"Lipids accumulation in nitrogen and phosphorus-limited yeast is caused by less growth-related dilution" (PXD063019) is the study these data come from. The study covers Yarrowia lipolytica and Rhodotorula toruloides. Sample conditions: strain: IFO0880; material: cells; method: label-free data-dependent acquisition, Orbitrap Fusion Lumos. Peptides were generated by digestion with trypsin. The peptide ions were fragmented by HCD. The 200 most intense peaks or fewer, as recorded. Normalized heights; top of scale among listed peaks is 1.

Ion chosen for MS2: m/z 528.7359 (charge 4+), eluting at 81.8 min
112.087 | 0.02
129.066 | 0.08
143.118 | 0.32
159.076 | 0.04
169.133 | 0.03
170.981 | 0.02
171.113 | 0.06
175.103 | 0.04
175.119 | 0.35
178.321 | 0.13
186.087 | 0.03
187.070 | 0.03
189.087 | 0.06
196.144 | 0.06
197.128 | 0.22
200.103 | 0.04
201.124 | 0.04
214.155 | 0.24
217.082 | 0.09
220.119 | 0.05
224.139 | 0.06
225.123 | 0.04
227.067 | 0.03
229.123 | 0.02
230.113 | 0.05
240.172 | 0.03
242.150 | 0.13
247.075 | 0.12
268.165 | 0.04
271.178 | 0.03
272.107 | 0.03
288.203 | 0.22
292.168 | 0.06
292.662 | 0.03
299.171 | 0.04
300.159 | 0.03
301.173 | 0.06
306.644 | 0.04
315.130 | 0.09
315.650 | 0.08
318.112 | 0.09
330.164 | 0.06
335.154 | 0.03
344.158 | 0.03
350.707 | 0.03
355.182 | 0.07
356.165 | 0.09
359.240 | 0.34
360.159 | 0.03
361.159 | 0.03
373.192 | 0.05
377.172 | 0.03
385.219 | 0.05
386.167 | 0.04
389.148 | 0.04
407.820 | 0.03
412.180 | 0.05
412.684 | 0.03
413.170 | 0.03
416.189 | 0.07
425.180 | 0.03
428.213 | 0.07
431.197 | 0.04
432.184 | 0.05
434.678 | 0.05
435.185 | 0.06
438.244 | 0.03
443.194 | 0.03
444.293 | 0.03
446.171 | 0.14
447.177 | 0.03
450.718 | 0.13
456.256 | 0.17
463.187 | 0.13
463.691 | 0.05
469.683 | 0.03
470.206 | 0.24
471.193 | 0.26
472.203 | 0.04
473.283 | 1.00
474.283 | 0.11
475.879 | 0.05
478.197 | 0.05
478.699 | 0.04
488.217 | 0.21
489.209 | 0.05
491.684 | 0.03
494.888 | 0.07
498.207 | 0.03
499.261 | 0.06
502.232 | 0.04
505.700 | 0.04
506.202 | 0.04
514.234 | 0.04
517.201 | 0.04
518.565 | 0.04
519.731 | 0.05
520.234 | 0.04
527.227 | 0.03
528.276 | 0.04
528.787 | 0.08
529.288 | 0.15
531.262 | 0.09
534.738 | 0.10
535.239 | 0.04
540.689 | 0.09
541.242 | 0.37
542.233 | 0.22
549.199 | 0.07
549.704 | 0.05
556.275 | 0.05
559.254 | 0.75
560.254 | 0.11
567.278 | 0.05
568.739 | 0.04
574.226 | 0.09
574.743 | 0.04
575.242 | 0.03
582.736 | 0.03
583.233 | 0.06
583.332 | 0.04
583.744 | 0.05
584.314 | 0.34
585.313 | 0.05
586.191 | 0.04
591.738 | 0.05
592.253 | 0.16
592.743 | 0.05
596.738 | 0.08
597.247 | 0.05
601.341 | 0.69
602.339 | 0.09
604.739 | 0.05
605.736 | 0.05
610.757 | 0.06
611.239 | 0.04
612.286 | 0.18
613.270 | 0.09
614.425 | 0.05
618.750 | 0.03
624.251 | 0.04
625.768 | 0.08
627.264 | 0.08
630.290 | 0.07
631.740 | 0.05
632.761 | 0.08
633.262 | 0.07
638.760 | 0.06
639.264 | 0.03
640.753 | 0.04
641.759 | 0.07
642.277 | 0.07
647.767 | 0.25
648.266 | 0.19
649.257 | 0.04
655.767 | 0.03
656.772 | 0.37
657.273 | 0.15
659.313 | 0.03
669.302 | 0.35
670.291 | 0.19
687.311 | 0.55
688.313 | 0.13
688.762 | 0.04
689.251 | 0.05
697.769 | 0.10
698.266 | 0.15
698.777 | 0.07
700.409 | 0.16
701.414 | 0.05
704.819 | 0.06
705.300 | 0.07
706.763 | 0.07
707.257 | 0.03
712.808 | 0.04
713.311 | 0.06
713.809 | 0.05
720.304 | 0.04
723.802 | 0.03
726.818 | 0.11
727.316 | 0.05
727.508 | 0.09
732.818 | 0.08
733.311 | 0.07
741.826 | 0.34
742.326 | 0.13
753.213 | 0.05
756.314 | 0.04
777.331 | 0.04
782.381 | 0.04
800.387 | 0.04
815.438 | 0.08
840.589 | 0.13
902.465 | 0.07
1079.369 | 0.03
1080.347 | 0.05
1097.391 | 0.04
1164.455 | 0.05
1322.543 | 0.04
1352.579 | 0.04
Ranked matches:
- QIMDAAGIEDLSDVQNALR plus an iron(III) ion in place of three protons (+52.911 Da), site not determined - 90%
Precursor neutral mass: 2110.914 Da
Identified fragments: 175.119 y1+ | 288.203 y2+ | 359.240 y3+ | 473.283 y4+ | 601.341 y5+ | 301.173 y5++ | 700.409 y6+ | 350.707 y6++ | 815.438 y7+ | 902.465 y8+ | 592.253 y10++ | 656.772 y11++ | 713.311 y12++ | 741.826 y13++ | 242.150 b2+ | 373.192 b3+ | 488.217 b4+ | 559.254 b5+ | 630.290 b6+ | 687.311 b7+ | 800.387 b8+ | 271.178 y2-NH3+ | 456.256 y4-NH3+ | 584.314 y5-NH3+ | 292.662 y5-NH3++ | 647.767 y11-H2O++ | 732.818 y13-H2O++ | 733.311 y13-NH3++ | 224.139 b2-H2O+ | 225.123 b2-NH3+ | 355.182 b3-H2O+ | 356.165 b3-NH3+ | 470.206 b4-H2O+ | 471.193 b4-NH3+ | 541.242 b5-H2O+ | 542.233 b5-NH3+ | 612.286 b6-H2O+ | 613.270 b6-NH3+ | 669.302 b7-H2O+ | 670.291 b7-NH3+ | 782.381 b8-H2O+ | 1079.369 b10-H2O+ | 1080.347 b10-NH3+ | 214.155 a2+ | 531.262 a5+ | 659.313 a7+ | 129.066 AG internal | 143.118 GI-CO internal | 159.076 DA-CO internal | 171.113 GI internal | 186.087 NA internal | 187.070 DA internal | 200.103 AAG internal | 201.124 LS internal | 247.075 MD internal | 299.171 NAL internal | 315.130 DAAG internal | 318.112 MDA internal | 360.159 IMD internal | 389.148 MDAA internal | 431.197 IMDA internal | 112.087 imm R-NH3 | 474.283 y4+ M+1 | 560.254 b5+ M+1 | 585.313 y5-NH3+ M+1 | 602.339 y5+ M+1 | 648.266 y11-H2O++ M+1 | 657.273 y11++ M+1 | 688.313 b7+ M+1 | 701.414 y6+ M+1 | 713.809 y12++ M+1 | 742.326 y13++ M+1